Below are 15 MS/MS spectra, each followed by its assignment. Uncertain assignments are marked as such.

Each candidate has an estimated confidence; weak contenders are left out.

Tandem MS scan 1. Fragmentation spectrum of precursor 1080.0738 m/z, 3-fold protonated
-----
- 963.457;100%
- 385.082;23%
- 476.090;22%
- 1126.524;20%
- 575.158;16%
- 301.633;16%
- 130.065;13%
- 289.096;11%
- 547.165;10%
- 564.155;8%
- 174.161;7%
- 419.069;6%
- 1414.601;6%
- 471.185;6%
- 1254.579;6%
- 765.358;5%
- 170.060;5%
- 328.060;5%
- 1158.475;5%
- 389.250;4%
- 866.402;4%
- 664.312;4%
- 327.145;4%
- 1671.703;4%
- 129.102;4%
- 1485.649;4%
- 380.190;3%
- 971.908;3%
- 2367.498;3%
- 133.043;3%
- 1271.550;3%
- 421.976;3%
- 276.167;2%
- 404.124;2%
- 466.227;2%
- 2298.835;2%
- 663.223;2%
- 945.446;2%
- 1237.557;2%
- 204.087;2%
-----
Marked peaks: {"imm(C(cam))": 133.04, "y2": 276.17, "internal-C[Carbamidomethyl]Q": 289.10, "y3": 389.25, "internal-QC[Carbamidomethyl]D": 404.12, "b3": 419.07, "b4": 476.09, "a5": 547.17, "internal-C[Carbamidomethyl]QC[Carbamidomethyl]D": 564.16, "b5": 575.16, "y5": 664.31, "y6": 765.36, "y7": 866.40, "y8-H2O": 945.45, "y8": 963.46, "y9": 1126.52, "y10-NH3": 1237.56, "y10": 1254.58, "y11": 1414.60, "y12": 1485.65, "y14": 1671.70}
Interpretation: C[Pyro-carbamidomethyl]DC[Carbamidomethyl]GVC[Carbamidomethyl]QC[Carbamidomethyl]DVGWSGEAC[Carbamidomethyl]QYPTTC[Carbamidomethyl]DLTR
Conf.: moderate
Competing matches: none in contention
Observed mass: 3237.200 Da

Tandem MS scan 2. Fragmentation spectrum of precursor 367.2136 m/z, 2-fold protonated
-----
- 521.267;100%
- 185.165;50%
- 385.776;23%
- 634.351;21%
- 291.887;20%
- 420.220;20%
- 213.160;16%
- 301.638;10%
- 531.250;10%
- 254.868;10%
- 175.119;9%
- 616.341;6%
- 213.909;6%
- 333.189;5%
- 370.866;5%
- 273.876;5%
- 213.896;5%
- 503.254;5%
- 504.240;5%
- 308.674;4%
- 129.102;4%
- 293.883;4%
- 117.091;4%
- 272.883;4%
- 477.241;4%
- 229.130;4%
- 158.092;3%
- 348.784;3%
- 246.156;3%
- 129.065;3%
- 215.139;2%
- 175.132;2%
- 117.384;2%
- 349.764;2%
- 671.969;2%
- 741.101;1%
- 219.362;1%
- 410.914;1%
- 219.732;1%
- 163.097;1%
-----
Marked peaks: {"y1-NH3": 158.09, "y1": 175.12, "a2": 185.17, "b2": 213.16, "internal-LT": 215.14, "y6-H2O^2": 308.67, "y3": 333.19, "y4": 420.22, "y5-H2O": 503.25, "y5-NH3": 504.24, "y5": 521.27, "y6-H2O": 616.34, "y6": 634.35}
Interpretation: VLTSASR
Conf.: strong
Competing matches: none in contention
Theoretical neutral mass: 732.4130 Da | Bond coverage: 5 of 6 | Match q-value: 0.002 | Observed mass: 732.413 Da

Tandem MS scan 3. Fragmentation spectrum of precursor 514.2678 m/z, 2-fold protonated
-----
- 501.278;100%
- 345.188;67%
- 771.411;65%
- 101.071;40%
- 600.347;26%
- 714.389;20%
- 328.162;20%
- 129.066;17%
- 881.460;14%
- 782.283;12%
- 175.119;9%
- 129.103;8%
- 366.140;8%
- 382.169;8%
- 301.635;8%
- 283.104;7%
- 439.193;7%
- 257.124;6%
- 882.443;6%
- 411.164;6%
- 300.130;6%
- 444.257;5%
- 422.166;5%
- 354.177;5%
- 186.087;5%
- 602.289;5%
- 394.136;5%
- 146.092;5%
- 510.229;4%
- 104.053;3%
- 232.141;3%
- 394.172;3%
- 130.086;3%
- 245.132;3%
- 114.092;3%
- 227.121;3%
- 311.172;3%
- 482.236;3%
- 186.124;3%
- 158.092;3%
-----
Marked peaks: {"a2": 101.07, "b2": 129.07, "y1-NH3": 158.09, "y1": 175.12, "internal-QG": 186.09, "y2": 232.14, "b3": 257.12, "internal-QGN": 300.13, "y3-NH3": 328.16, "y3": 345.19, "b5-NH3": 411.16, "y4": 444.26, "y5": 501.28, "b6-NH3": 510.23, "y6": 600.35, "y7": 714.39, "y8": 771.41, "y9-NH3": 882.44}
Interpretation: GAQGNVGVP[Oxidation]GR
Conf.: strong
Competing matches: none in contention
Theoretical neutral mass: 1026.5207 Da | Bond coverage: 9 of 10 | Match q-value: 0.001 | Observed mass: 1026.521 Da

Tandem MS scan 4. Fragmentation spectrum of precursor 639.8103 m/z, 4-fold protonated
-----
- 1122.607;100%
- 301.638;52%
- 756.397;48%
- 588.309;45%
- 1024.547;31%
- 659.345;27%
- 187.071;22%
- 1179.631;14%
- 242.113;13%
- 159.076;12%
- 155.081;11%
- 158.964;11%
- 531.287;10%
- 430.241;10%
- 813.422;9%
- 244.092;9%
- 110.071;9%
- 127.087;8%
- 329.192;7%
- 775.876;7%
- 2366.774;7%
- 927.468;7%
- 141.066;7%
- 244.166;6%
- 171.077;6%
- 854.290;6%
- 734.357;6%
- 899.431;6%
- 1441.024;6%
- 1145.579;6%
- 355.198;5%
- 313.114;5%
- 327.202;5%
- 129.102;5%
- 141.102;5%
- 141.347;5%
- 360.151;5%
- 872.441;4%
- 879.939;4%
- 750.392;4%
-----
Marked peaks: {"imm(H)": 110.07, "a2": 159.08, "b2": 187.07, "internal-P[Oxidation]GA": 242.11, "b3": 244.09, "y3": 329.19, "internal-P[Oxidation]GAL": 355.20, "y4": 430.24, "y5": 531.29, "y6": 588.31, "y7": 659.35, "y8": 756.40, "y9": 813.42, "y21-NH3^2": 899.43, "y10": 927.47}
Interpretation: GEGGSP[Oxidation]GALGAVGSHGPAGPNGPAGTTGPR
Conf.: very weak
Competing matches: none in contention
Observed mass: 2555.212 Da

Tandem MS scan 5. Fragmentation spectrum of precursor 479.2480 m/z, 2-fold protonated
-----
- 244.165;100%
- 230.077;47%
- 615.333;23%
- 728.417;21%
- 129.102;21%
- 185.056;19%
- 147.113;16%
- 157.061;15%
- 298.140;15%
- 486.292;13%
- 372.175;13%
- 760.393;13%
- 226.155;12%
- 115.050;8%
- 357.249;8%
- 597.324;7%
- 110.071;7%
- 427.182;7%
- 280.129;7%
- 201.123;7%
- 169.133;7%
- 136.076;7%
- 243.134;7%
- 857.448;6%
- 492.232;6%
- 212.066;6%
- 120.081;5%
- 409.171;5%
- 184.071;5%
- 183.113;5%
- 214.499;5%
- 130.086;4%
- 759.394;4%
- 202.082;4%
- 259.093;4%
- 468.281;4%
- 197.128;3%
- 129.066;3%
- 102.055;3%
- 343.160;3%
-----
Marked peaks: {"imm(E)": 102.06, "y1-H2O": 129.10, "y1-NH3": 130.09, "y1": 147.11, "a2": 202.08, "b2-H2O": 212.07, "y2-H2O": 226.16, "b2": 230.08, "internal-LE": 243.13, "y2": 244.17, "internal-EE": 259.09, "b3": 343.16, "y3": 357.25, "internal-LEE": 372.18, "y4-H2O": 468.28, "y4": 486.29, "y5-H2O": 597.32, "y5": 615.33, "y6": 728.42}
Interpretation: NN[Deamidated]LEEIPK
Conf.: weak
Competing matches: N[Deamidated]NLEEIPK (weak)
Observed mass: 956.481 Da

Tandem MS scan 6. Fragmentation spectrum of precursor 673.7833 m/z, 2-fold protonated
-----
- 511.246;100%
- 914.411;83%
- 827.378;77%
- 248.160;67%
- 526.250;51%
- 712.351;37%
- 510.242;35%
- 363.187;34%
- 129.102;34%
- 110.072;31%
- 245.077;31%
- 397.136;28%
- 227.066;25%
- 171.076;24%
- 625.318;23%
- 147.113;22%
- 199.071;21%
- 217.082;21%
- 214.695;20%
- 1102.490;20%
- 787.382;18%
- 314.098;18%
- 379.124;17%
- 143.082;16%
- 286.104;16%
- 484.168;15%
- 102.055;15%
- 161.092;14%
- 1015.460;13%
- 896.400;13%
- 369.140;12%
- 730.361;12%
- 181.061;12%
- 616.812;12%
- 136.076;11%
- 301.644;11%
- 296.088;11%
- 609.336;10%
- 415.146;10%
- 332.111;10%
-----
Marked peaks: {"a1": 102.06, "y1-H2O": 129.10, "imm(Y)": 136.08, "y1": 147.11, "a2": 217.08, "b2-H2O": 227.07, "b2": 245.08, "y2": 248.16, "b3-H2O": 314.10, "b3": 332.11, "y3": 363.19, "b4-H2O": 415.15, "y4": 526.25, "y5": 625.32, "y6": 712.35, "y7": 827.38, "y8-H2O": 896.40, "y8": 914.41, "y9": 1015.46, "y10": 1102.49}
Interpretation: EDSTSN[Deamidated]SVYDTK
Conf.: very strong
Competing matches: none in contention
Theoretical neutral mass: 1345.5521 Da | Bond coverage: 10 of 11 | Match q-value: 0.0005 | Observed mass: 1345.552 Da

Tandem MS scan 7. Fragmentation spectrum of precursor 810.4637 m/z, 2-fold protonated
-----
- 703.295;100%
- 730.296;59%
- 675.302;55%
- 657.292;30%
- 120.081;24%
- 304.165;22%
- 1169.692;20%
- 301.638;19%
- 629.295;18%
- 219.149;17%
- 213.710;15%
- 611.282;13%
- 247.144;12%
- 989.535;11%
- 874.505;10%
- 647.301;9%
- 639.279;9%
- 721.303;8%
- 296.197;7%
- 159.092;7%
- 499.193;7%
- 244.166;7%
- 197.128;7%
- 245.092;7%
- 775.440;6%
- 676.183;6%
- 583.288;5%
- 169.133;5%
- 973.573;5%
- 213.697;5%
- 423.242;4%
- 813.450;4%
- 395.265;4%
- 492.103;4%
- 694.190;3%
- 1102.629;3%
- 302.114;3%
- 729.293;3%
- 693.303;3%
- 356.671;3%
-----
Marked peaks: {"imm(F)": 120.08, "a2": 219.15, "y2": 244.17, "b2": 247.14, "internal-PVV": 296.20, "b3": 304.17, "internal-PVVV": 395.27, "y7": 775.44, "y8": 874.51, "y9": 973.57, "y11": 1169.69}
Interpretation: FVGFPVVVDGVFLPK
Conf.: very strong
Competing matches: none in contention
Theoretical neutral mass: 1618.9123 Da | Bond coverage: 7 of 14 | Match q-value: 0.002 | Observed mass: 1618.913 Da

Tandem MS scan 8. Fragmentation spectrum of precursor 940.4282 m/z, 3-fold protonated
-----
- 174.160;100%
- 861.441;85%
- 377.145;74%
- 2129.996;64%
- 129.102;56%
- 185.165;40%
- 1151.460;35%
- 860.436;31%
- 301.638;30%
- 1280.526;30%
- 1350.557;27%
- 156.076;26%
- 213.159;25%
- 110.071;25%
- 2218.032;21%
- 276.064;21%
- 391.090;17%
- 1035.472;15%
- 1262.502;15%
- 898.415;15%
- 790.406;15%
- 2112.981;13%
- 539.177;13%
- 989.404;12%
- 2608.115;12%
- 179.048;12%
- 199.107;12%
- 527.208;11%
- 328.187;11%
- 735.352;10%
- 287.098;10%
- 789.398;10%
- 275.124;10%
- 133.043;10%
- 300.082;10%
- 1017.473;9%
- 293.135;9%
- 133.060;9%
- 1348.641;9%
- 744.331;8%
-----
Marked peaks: {"imm(H)": 110.07, "imm(C(cam))": 133.04, "y1": 156.08, "a2": 185.17, "b2": 213.16, "y2-H2O": 275.12, "y2": 293.14, "b3": 328.19, "internal-DC[Carbamidomethyl]D": 391.09, "internal-PEAND": 527.21, "y6": 735.35, "y7": 898.42, "y8": 1035.47, "y11": 1348.64, "y19-NH3": 2112.98, "y19": 2130.00}
Interpretation: IVDC[Carbamidomethyl]DSPEANDAALEALHYINTNHH
Conf.: strong
Competing matches: none in contention
Theoretical neutral mass: 2818.2617 Da | Bond coverage: 9 of 24 | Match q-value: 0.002 | Observed mass: 2818.263 Da

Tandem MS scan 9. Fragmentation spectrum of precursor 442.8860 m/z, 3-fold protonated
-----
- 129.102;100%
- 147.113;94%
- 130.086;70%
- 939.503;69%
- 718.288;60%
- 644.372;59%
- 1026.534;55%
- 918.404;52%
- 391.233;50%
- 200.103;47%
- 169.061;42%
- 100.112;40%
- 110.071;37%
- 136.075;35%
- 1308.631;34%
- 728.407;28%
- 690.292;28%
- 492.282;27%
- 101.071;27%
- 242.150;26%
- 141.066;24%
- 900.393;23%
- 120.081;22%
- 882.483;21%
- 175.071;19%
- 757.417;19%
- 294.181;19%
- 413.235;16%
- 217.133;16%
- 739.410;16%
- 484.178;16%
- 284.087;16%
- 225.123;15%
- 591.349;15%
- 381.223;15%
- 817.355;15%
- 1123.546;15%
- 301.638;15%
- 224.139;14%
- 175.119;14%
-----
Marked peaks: {"a1": 101.07, "imm(H)": 110.07, "imm(F)": 120.08, "y1-H2O": 129.10, "y1-NH3": 130.09, "y1": 147.11, "b2-NH3": 169.06, "b3-NH3": 284.09, "y2": 294.18, "y3": 391.23, "y7^2": 413.24, "b6-H2O": 484.18, "y4": 492.28, "y5": 591.35, "b8-H2O": 718.29, "y6": 728.41, "b9-H2O": 817.36, "y8": 882.48, "b10-H2O": 918.40, "y9": 939.50, "y10": 1026.53, "y11-H2O": 1123.55}
Interpretation: QGDSGGPHVTPFK
Conf.: very strong
Competing matches: none in contention
Theoretical neutral mass: 1325.6364 Da | Bond coverage: 10 of 12 | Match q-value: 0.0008 | Protein: coagulation factor Xa (f10.L, Q6PAG2) | Taxon: Xenopus laevis | Observed mass: 1325.636 Da

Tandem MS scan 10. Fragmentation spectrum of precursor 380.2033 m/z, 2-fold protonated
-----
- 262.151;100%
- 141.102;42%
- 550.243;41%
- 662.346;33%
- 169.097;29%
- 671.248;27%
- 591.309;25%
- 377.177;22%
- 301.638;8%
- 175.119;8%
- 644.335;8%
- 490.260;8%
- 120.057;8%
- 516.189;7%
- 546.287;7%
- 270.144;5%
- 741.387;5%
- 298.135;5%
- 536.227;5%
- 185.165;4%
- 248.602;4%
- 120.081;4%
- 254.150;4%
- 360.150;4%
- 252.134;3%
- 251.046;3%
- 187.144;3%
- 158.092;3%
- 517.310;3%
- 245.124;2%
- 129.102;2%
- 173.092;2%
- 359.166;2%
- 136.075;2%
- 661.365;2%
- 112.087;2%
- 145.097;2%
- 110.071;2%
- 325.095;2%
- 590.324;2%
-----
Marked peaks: {"imm(R-NH3)": 112.09, "a2": 141.10, "y1-NH3": 158.09, "b2": 169.10, "y1": 175.12, "y2-NH3": 245.12, "y2": 262.15, "y5": 591.31, "y6-H2O": 644.34, "y6": 662.35}
Interpretation: PASELSR
Conf.: strong
Competing matches: none in contention
Theoretical neutral mass: 758.3923 Da | Bond coverage: 4 of 6 | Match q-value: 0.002 | Protein: 5'-3' exoribonuclease 1 (xrn1.S, A0A1L8G4C4) | Taxon: Xenopus laevis | Observed mass: 758.392 Da

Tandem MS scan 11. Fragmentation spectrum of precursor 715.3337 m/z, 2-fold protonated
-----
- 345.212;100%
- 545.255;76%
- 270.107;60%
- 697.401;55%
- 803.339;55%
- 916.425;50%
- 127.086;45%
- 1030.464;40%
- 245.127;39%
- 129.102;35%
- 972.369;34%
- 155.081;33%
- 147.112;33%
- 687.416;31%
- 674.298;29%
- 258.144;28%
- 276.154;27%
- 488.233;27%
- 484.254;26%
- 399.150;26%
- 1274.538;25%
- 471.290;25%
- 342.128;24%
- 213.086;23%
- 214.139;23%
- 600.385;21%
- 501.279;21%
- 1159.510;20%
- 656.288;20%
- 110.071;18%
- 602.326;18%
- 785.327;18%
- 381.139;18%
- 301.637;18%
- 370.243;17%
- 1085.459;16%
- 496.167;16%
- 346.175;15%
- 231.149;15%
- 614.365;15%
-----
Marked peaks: {"imm(H)": 110.07, "y1-H2O": 129.10, "y1": 147.11, "y3": 345.21, "b8": 972.37, "b9": 1085.46}
Interpretation: M[Oxidation]SHN[Deamidated]NLEEIPTK
Conf.: very weak
Competing matches: M[Oxidation]SHNN[Deamidated]LEEIPTK (very weak)
Observed mass: 1428.653 Da

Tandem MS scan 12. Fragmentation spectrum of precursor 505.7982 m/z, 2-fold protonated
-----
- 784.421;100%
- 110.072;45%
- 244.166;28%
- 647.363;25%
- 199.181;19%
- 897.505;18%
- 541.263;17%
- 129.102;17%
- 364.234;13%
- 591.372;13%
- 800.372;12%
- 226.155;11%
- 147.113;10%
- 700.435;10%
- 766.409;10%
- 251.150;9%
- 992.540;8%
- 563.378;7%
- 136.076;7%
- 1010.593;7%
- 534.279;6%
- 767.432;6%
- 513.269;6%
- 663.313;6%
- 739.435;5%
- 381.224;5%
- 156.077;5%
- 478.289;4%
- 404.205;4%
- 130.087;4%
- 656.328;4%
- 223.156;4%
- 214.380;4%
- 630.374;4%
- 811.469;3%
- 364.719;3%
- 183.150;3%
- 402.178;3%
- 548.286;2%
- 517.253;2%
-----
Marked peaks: {"imm(H)": 110.07, "y1-H2O": 129.10, "y1-NH3": 130.09, "y1": 147.11, "a2": 199.18, "internal-LH-CO": 223.16, "y2-H2O": 226.16, "y2": 244.17, "internal-LH": 251.15, "b3": 364.23, "y3": 381.22, "internal-HLH[Oxidation]": 404.21, "y4-NH3": 517.25, "y4": 534.28, "internal-HLH[Oxidation]H": 541.26, "b5": 630.37, "y5": 647.36, "a6": 739.44, "b6": 767.43, "y6": 784.42, "y7": 897.51, "p": 1010.59}
Interpretation: LLHLH[Oxidation]HPK
Conf.: strong
Competing matches: none in contention
Theoretical neutral mass: 1009.5821 Da | Bond coverage: 7 of 7 | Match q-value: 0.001 | Observed mass: 1009.582 Da

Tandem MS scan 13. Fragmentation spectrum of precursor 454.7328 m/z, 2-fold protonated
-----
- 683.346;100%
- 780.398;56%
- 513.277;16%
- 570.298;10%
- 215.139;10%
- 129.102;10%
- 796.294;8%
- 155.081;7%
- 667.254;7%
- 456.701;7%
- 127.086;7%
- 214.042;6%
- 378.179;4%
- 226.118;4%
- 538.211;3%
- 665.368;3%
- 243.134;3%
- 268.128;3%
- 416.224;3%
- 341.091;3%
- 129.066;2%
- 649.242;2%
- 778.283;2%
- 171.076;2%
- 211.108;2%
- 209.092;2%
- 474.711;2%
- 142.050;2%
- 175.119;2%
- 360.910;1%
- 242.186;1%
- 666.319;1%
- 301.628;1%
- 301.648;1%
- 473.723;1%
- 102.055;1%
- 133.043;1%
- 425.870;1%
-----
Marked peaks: {"internal-GP-CO": 127.09, "b2": 129.07, "internal-GP": 155.08, "internal-P[Oxidation]G": 171.08, "y1": 175.12, "internal-PP[Oxidation]": 211.11, "b3": 226.12, "internal-GPP[Oxidation]": 268.13, "b5-H2O": 378.18, "y4": 416.22, "y5": 513.28, "y6": 570.30, "y7-NH3": 666.32, "y7": 683.35, "y8": 780.40}
Interpretation: AGPP[Oxidation]GPP[Oxidation]GAR
Conf.: moderate
Competing matches: none in contention
Observed mass: 907.451 Da

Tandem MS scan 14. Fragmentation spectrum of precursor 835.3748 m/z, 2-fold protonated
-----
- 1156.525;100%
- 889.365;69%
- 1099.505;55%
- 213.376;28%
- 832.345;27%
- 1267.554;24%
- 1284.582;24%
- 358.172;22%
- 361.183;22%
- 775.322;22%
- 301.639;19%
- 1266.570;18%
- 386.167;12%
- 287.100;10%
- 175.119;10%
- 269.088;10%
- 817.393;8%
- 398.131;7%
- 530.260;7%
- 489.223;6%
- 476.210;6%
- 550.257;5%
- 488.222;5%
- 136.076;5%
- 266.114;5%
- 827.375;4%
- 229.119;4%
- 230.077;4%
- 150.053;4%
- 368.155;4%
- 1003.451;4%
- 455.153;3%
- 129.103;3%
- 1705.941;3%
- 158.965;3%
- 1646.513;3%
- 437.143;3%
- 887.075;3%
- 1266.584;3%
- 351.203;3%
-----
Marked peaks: {"y1": 175.12, "b3": 230.08, "b4-H2O": 269.09, "b4": 287.10, "a5": 358.17, "y3": 361.18, "b5-H2O": 368.16, "b5": 386.17, "y4": 476.21, "y11^2": 550.26, "y7": 775.32, "y8": 832.35, "y9": 889.37, "y11": 1099.51, "y12": 1156.53, "y13-H2O": 1266.57, "y13-NH3": 1267.55, "y13": 1284.58}
Interpretation: GDGGVQGPLGGP[Oxidation]GEDGER
Conf.: moderate
Competing matches: none in contention
Observed mass: 1668.735 Da

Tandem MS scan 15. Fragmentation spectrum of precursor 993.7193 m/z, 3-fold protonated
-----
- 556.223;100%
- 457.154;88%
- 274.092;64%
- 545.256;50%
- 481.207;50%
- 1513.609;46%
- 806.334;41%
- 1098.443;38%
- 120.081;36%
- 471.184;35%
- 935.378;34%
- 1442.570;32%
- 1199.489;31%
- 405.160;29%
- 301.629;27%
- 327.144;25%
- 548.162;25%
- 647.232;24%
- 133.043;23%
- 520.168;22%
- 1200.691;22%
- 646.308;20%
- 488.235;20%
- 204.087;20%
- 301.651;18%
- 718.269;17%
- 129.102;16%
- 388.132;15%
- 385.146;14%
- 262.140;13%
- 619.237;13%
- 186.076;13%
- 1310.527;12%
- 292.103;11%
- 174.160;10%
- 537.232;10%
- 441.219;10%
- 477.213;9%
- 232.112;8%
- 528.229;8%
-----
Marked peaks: {"imm(F)": 120.08, "y1-H2O": 129.10, "imm(C(cam))": 133.04, "y2": 262.14, "b3": 388.13, "internal-PFC[Carbamidomethyl]": 405.16, "y4": 488.24, "a4": 520.17, "y5-NH3": 528.23, "y5": 545.26, "b4": 548.16, "a5": 619.24, "y6": 646.31, "b5": 647.23, "b6": 718.27, "y7": 806.33, "y8": 935.38, "y9": 1098.44, "y10": 1199.49, "y11-NH3": 1310.53, "y12": 1442.57, "y13": 1513.61}
Interpretation: C[Pyro-carbamidomethyl]PFC[Carbamidomethyl]VADESGSC[Carbamidomethyl]IADQTYEC[Carbamidomethyl]TGPEDK
Conf.: moderate
Competing matches: none in contention
Observed mass: 2978.136 Da

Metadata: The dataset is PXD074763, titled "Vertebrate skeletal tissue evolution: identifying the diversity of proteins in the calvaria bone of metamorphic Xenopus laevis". The specimen is from Xenopus laevis. Enzymatic digestion was performed using trypsin. The instrument used was Q Exactive HF-X. Processing: isotope clusters collapsed and converted to charge 1; other peaks left as measured.